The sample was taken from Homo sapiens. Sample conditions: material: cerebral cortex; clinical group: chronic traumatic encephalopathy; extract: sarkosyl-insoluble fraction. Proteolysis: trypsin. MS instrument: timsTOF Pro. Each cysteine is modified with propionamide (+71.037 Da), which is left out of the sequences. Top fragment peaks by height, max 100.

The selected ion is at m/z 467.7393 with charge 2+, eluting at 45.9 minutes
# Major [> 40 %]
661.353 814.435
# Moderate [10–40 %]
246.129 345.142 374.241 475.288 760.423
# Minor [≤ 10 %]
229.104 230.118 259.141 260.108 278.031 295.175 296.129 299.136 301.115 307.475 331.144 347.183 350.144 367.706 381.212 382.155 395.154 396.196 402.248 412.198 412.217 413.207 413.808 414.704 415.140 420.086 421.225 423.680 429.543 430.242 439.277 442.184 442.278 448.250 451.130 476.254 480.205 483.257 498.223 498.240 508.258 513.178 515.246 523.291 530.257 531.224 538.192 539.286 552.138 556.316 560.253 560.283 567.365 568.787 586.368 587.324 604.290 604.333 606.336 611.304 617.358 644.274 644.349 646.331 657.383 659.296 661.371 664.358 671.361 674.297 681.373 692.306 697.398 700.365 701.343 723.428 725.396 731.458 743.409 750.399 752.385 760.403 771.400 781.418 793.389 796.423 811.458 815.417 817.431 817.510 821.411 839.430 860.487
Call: CVGETGIGK
Assignment confidence: 50%
Competing matches: CVGETGLGK, probability 50%
Peak annotations under the best match: 661.353 -> y7; 760.423 -> y8; 246.129 -> a2; 374.241 -> y4; 475.288 -> y5; 345.142 -> internal-GETG; 604.333 -> y6; 331.144 -> b3